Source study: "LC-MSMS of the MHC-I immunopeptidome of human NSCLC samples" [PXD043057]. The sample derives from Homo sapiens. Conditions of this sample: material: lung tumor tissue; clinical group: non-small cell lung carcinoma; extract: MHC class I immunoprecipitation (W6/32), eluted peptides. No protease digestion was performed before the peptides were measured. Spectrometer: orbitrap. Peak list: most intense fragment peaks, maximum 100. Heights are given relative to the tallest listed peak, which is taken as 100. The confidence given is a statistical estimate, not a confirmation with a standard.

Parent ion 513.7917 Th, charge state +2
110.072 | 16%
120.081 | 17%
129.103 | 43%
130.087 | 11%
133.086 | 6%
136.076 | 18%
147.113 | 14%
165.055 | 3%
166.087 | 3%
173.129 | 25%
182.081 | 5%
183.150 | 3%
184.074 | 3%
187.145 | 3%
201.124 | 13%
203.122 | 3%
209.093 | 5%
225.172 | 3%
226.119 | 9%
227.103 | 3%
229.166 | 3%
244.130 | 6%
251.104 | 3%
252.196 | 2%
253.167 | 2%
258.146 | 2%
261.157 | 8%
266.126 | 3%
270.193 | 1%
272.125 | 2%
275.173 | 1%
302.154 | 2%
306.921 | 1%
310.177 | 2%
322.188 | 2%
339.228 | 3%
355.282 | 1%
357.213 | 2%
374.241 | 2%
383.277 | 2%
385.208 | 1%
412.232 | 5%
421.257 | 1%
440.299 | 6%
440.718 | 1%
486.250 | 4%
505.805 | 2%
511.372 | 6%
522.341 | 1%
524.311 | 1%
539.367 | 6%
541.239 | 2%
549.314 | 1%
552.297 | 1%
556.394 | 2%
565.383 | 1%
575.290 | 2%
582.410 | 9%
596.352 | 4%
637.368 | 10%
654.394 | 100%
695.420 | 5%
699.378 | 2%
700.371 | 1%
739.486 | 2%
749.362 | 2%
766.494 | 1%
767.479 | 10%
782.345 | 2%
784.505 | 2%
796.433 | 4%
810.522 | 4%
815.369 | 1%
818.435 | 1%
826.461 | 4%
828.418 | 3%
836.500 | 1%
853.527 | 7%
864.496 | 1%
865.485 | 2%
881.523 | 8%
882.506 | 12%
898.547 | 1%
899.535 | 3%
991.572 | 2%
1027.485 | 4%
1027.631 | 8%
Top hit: SLMVAIHQK (confidence 99%)
Mods: none
Calculated monoisotopic mass: 1025.5692 Da
Bonds covered: 6 of 8
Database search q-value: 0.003
Protein: Period circadian protein homolog 3 (PER3, P56645)
Interpreted peaks:
110.072 → immonium H
129.103 → y1-H2O
130.087 → y1-NH3
147.113 → y1
173.129 → a2
201.124 → b2
258.146 → y2-NH3
275.173 → y2
412.232 → y3
596.352 → y5
695.420 → y6
826.461 → y7